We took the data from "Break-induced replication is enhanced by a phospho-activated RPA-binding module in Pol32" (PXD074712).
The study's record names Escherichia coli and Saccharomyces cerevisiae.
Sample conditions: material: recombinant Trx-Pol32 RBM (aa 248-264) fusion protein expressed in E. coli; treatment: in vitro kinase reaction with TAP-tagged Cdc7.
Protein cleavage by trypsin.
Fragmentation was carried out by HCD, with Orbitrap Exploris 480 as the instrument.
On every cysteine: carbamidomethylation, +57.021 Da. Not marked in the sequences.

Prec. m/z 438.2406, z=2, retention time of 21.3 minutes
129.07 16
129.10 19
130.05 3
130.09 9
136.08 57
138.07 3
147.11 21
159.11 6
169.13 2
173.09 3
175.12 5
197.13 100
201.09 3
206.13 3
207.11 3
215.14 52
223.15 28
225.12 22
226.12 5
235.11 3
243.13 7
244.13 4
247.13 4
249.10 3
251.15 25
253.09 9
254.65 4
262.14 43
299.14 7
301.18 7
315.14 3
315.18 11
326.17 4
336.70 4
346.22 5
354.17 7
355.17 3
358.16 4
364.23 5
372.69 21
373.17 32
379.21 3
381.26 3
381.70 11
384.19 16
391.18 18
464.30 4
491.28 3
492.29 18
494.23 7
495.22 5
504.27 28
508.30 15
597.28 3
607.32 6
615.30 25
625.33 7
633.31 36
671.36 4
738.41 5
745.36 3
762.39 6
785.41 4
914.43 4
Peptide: HLLQHDL
Confidence in the match: very high
Chemical formula: C39H62N12O11
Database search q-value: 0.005
Protein's organism: Escherichia coli
Cleavage: one end was not made by the enzyme
Residues whose order the peaks leave open: none
Fragment matches: y2+ 247.13; y3+ 384.19; y5+ 625.33; y6+ 738.41; b2+ 251.15; b3+ 364.23; b4+ 492.29; b5++ 315.18; b6++ 372.69; y4-H2O+ 494.23; y4-NH3+ 495.22; y5-H2O+ 607.32; b3-H2O+ 346.22; a2+ 223.15; a4+ 464.30; LQH internal 379.21